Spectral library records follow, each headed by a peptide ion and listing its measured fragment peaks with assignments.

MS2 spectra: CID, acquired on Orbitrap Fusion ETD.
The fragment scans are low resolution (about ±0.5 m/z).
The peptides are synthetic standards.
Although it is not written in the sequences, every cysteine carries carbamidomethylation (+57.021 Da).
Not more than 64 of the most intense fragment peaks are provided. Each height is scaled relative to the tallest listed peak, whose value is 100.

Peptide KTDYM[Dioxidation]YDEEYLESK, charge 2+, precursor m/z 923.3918
345.26 = 19.7 [b3] / 363.26 = 8.8 [y3] / 469.29 = 9.3 / 476.34 = 11.2 [y4] / 582.24 = 9.6 / 616.35 = 13.5
617.38 = 10.5 / 639.33 = 23.7 [y5] / 711.36 = 10.3 / 745.42 = 25.9 / 759.43 = 8.8 / 768.35 = 16.2 [y6]
777.36 = 13.3 / 808.36 = 15.4 / 824.55 = 13.1 / 834.33 = 14.3 [b6] / 848.50 = 12.1 / 859.46 = 45.9 [y13++]
860.39 = 21.6 / 861.37 = 9.1 / 879.41 = 24.8 [y7-H2O] / 880.51 = 13.6 [y7-H2O iso1] / 887.43 = 12.2 / 888.54 = 18.7
891.62 = 11.8 / 892.52 = 9.9 / 895.49 = 42.1 / 896.44 = 20.8 / 897.40 = 49.4 [y7] / 898.44 = 19.1 [y7 iso1]
901.56 = 13.9 / 902.60 = 10.5 / 905.48 = 100.0 / 906.37 = 89.3 / 907.43 = 13.6 / 914.71 = 87.5 [precursor-H2O++]
915.52 = 22.1 / 949.39 = 26.9 [b7] / 950.32 = 14.8 [b7 iso1] / 1012.41 = 19.5 [y8] / 1013.43 = 8.6 [y8 iso1] / 1078.50 = 11.8 [b8]
1175.52 = 27.8 [y9] / 1176.45 = 13.6 [y9 iso1] / 1207.49 = 23.8 [b9] / 1208.44 = 15.7 [b9 iso1] / 1338.57 = 25.6 [y10] / 1339.49 = 13.9 [y10 iso1]
1370.50 = 27.2 [b10] / 1371.56 = 14.8 [b10 iso1] / 1483.54 = 16.7 [b11] / 1484.52 = 23.5 [y11-NH3] / 1501.63 = 28.9 [y11] / 1502.55 = 18.7 [y11 iso1]
1612.62 = 37.0 [b12] / 1613.67 = 30.9 [b12 iso1] / 1614.66 = 13.8 / 1616.55 = 21.7 [y12] / 1617.63 = 20.6 [y12 iso1] / 1699.58 = 13.4 [b13]
1700.60 = 14.7 [b13 iso1] / 1717.64 = 36.1 [y13] / 1718.70 = 36.3 [y13 iso1] / 1719.66 = 9.7
Confidence: probable, 90%

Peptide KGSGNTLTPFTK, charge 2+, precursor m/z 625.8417
248.17 = 7.5 [y2] / 346.20 = 6.4 / 355.28 = 5.6 / 373.22 = 12.1 / 383.22 = 5.6 / 400.30 = 11.4
471.32 = 9.3 / 474.18 = 8.6 [y4-H2O] / 482.59 = 9.1 / 492.32 = 47.9 [y4] / 493.34 = 13.7 [y4 iso1] / 497.35 = 6.6
511.33 = 6.7 / 512.45 = 8.0 / 526.33 = 7.5 / 532.45 = 8.2 / 539.39 = 7.7 / 541.35 = 6.2
552.52 = 8.9 / 561.33 = 6.4 / 562.22 = 6.3 / 569.03 = 7.3 / 573.44 = 6.3 / 582.40 = 7.2
589.39 = 8.7 / 590.39 = 9.5 / 591.44 = 7.2 / 593.45 = 25.7 [y5] / 594.49 = 24.3 / 595.43 = 6.5
597.25 = 10.4 / 598.11 = 6.6 / 598.97 = 9.5 / 603.65 = 33.0 / 604.53 = 15.0 / 607.45 = 55.8
608.37 = 66.9 / 609.30 = 16.4 / 611.39 = 5.7 / 613.61 = 6.2 / 616.59 = 100.0 [precursor-H2O++] / 617.38 = 92.2
619.48 = 6.7 / 658.35 = 7.9 [b7] / 677.35 = 6.9 / 706.36 = 9.1 [y6] / 724.37 = 6.0 / 741.42 = 11.5 [b8-H2O]
742.38 = 6.5 / 759.37 = 37.8 [b8] / 760.39 = 13.0 [b8 iso1] / 778.46 = 10.1 / 807.53 = 7.8 [y7] / 850.57 = 6.5
853.43 = 5.5 / 978.46 = 5.6 [y9] / 1003.54 = 15.8 [b10] / 1004.48 = 9.7 [b10 iso1] / 1065.52 = 7.4 [y10] / 1086.54 = 6.2 [b11-H2O]
1104.50 = 18.0 [b11] / 1105.45 = 10.5 [b11 iso1] / 1122.55 = 30.2 [y11] / 1123.56 = 13.7 [y11 iso1]
Confidence: secure, 99%

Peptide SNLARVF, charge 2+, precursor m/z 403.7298
120.15 = 6.3 [imm(F)] / 166.12 = 14.7 [y1] / 175.27 = 6.8 / 185.08 = 7.9 [b2-NH3] / 201.18 = 6.7 / 202.16 = 54.8 [b2]
203.12 = 5.5 / 215.22 = 7.0 / 227.20 = 5.9 / 229.12 = 7.1 / 265.17 = 7.2 [y2] / 287.22 = 7.6 [a3]
289.87 = 55.2 / 303.29 = 9.8 [y5++] / 308.03 = 8.0 / 315.19 = 35.1 [b3] / 316.18 = 7.0 / 324.05 = 5.4
325.98 = 14.9 / 341.28 = 7.0 / 347.19 = 14.0 / 347.81 = 5.6 / 360.42 = 6.9 / 368.31 = 5.1 [b4-H2O]
369.20 = 14.8 [b4-NH3] / 375.31 = 6.0 / 376.30 = 7.2 / 377.27 = 6.4 / 381.02 = 8.2 / 382.16 = 7.6
385.21 = 16.8 / 386.13 = 37.1 [b4] / 388.32 = 6.7 / 389.29 = 5.2 / 390.39 = 9.4 / 391.56 = 5.1
392.47 = 9.2 / 394.58 = 57.3 [precursor-H2O++] / 395.35 = 100.0 / 397.41 = 9.0 / 398.21 = 5.8 / 421.30 = 29.7 [y3]
422.26 = 9.0 [y3 iso1] / 469.05 = 9.8 / 492.38 = 82.3 [y4] / 493.34 = 21.4 [y4 iso1] / 496.96 = 4.9 / 500.37 = 7.9
505.83 = 32.0 / 507.38 = 7.5 / 540.36 = 6.2 / 542.19 = 7.8 / 548.56 = 7.0 / 549.36 = 35.8
554.38 = 12.0 / 578.34 = 13.5 / 579.32 = 14.0 / 593.34 = 24.2 / 605.44 = 72.3 [y5] / 606.46 = 27.1 [y5 iso1]
624.32 = 8.3 [b6-NH3] / 641.39 = 21.7 [b6] / 642.37 = 7.9 [b6 iso1] / 694.42 = 9.5
Confidence: secure, 99%